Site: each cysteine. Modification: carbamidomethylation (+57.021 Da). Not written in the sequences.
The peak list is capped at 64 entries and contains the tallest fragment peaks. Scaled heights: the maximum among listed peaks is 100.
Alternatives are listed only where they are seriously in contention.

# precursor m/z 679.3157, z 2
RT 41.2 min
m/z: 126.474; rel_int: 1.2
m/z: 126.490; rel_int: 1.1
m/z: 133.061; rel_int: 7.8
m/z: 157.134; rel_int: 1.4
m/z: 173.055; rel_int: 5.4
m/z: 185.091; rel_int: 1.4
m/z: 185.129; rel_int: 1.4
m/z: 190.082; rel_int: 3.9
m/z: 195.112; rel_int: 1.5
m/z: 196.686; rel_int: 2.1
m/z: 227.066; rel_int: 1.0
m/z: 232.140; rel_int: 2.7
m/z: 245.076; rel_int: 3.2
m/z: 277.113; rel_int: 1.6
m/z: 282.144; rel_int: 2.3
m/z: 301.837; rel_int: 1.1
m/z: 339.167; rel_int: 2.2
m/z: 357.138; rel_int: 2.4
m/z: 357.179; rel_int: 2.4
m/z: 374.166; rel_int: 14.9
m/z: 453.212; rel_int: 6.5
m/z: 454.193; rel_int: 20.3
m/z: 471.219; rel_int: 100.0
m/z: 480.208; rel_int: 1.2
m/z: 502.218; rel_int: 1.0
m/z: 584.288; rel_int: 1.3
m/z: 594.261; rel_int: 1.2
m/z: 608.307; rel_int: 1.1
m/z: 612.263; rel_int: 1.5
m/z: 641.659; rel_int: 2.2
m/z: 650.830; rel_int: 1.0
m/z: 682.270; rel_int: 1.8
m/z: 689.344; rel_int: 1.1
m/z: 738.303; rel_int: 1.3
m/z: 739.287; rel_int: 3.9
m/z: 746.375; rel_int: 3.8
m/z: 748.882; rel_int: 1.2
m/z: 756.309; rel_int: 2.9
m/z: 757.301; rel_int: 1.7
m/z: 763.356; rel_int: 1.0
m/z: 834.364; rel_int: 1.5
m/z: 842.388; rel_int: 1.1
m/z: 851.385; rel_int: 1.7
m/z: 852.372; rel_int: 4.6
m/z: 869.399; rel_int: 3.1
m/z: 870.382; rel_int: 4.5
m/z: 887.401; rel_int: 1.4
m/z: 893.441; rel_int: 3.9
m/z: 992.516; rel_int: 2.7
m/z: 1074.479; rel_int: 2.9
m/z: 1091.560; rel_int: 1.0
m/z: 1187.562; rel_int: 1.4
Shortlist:
1) EDLGTNSGLPPSGN	secure, 99%
PTMs: none
Monoisotopic mass: 1356.6157 Da
Error: +0.8 ppm
Cleavages seen: 6 of 13
Protein: Cupin type-2 domain-containing protein (SMACR_03348, A0A8S8ZK08)
Location: 179-192
Residues whose order the peaks leave open: E1-D2, L3-L9
Assignments: {"y5": 471.219, "y5-17": 454.193, "y4": 374.166, "y1": 133.061, "y5-18": 453.212, "y2-17": 173.055, "b9-17": 870.382, "y2": 190.082, "b2": 245.076, "b9-18": 869.399, "b8-18": 756.309, "y4-17": 357.138, "internal PPS": 282.144, "internal PPSG": 339.167, "b8-17": 757.301, "y3": 277.113, "b6-18": 612.263, "internal PP": 195.112, "internal PS": 185.091, "b9": 887.401, "b2-18": 227.066}

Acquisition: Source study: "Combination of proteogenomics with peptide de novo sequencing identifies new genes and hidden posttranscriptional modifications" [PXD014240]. Organism: Sordaria macrospora. Sample details: strain: R19027 (wild type); genotype: wild type; genome: PRJNA391581; material: mycelium; time: 7 days; medium: BMM liquid medium; method: trypsin digestion, pH 8. The protease here was trypsin.